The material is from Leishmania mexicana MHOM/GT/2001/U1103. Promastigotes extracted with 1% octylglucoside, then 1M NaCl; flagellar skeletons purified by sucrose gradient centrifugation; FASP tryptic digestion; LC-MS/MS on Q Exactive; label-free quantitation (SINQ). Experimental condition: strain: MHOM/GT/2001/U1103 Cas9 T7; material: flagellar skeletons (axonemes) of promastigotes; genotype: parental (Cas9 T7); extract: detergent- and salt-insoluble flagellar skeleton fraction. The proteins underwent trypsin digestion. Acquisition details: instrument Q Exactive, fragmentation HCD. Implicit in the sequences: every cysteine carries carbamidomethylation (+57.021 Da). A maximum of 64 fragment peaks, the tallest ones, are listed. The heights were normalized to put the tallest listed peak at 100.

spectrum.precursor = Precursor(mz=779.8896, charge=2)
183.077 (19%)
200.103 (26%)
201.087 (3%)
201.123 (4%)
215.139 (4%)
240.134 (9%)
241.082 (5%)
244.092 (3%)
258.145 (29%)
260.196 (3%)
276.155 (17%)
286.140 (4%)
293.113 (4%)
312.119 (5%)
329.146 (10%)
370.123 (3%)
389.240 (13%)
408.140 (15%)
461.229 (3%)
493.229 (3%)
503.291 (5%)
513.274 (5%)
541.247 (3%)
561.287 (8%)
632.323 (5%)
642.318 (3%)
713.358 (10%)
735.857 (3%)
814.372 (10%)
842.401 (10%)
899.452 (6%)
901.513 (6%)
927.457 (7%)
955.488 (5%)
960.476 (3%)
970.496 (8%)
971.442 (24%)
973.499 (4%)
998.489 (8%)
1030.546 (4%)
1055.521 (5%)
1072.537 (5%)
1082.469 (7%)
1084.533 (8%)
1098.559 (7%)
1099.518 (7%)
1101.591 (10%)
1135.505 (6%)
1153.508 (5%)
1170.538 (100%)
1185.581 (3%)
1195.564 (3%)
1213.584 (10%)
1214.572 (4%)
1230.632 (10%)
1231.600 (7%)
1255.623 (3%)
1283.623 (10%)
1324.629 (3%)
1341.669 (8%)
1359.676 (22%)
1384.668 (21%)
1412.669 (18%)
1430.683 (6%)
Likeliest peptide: AQEEAERLAGDLEK - confident
Modifications: none | Chemical formula: C64H107N19O26 | Order taken from the database: A1-Q2
Interpreted peaks: 183.077 -> b2-NH3, 200.103 -> b2, 201.087 -> int EA, 244.092 -> int AGD, 258.145 -> y2-H2O, 276.155 -> y2, 286.140 -> int GDL, 312.119 -> b3-NH3, 329.146 -> b3, 389.240 -> y3, 561.287 -> y5, 632.323 -> y6, 642.318 -> b12 2+, 735.857 -> y13-NH3 2+, 814.372 -> b7, 899.452 -> a8, 901.513 -> y8, 927.457 -> b8, 970.496 -> a9, 998.489 -> b9, 1030.546 -> y9, 1055.521 -> b10, 1101.591 -> y10, 1153.508 -> b11-NH3, 1170.538 -> b11, 1230.632 -> y11, 1255.623 -> a12, 1283.623 -> b12, 1341.669 -> y12-H2O, 1359.676 -> y12, 1384.668 -> a13, 1412.669 -> b13